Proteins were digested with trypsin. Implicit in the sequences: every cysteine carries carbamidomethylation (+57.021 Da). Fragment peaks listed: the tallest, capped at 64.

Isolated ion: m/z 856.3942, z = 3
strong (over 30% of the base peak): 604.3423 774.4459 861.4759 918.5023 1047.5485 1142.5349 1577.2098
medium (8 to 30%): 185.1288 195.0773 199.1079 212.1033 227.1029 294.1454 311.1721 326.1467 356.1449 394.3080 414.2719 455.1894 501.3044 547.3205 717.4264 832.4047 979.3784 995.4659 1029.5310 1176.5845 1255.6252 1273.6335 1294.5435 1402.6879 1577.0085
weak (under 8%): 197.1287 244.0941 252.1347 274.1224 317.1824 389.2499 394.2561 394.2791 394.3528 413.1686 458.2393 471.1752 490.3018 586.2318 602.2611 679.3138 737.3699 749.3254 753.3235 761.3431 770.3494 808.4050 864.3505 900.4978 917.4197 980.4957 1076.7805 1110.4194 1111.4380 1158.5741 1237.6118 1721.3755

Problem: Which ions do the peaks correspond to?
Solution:
185.1288	b2
199.1079	int PE-CO
227.1029	int PE
244.0941	int NE
326.1467	int PNN
356.1449	int PEE
389.2499	y3
413.1686	int PEEG
455.1894	int PNNE
471.1752	int DPEE
490.3018	y4
547.3205	y5
602.2611	int PNNEF
604.3423	y6
717.4264	y7
749.3254	int PNNEFF
753.3235	b7-NH3
770.3494	b7
774.4459	y8
861.4759	y9
900.4978	y10-H2O
917.4197	b8
918.5023	y10
1029.5310	y11-H2O
1047.5485	y11
1158.5741	y12-H2O
1176.5845	y12
1255.6252	y13-H2O
1273.6335	y13
1294.5435	b11

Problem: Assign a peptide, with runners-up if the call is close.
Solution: AIMPNNEFFDDPEEGSGLGGTTLR
Confidence: secure
Alternative assignments: none found
Further peaks fit a co-eluting peptide: NPVFLFYSEDSPGIK (2+, m/z 856.93): b2 212.1033, b3 311.1721, y4 414.2719, b4 458.2393, y5 501.3044, y8 832.4047, y9 995.4659, y10 1142.5349, y12 1402.6879